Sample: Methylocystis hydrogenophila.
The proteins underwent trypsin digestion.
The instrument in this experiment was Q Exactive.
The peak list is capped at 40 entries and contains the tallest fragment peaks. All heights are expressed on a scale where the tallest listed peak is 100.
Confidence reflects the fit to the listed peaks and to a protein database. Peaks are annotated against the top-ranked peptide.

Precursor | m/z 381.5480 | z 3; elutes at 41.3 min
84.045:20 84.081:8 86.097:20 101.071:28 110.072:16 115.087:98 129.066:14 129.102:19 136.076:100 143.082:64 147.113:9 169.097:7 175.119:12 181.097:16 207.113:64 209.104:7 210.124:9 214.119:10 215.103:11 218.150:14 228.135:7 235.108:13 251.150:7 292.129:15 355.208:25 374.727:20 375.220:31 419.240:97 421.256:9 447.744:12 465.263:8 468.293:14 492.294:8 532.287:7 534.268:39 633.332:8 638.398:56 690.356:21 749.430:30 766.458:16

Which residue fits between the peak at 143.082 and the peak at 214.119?
The gap amounts to 71.037; the matching residue is alanine (A) at residue mass 71.037.

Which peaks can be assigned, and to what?
ion	m/z
y1	147.113
y2	218.150
y3	355.208
y4	468.293
y6	638.398
y7	766.458
y8++	465.263
b2	143.082
b3	214.119
y1-H2O	129.102
y7-NH3	749.430
y7-NH3++	375.220
a2	115.087
int AY-CO	207.113
int HA	209.104
int AY	235.108
int LH	251.150
int YQ	292.129
int GLLH	421.256
imm Q-NH3	84.045
imm K-NH3	84.081
imm L/I	86.097
imm Q	101.071
imm H	110.072
imm Y	136.076

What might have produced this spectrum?
AAAYQGLLHAK (99%)
Another precursor seems to contribute: AGVDPFR/2 at m/z 381.20, with b2 129.066, y1 175.119, b3 228.135, y3 419.240, y4 534.268, y5 633.332, y6 690.356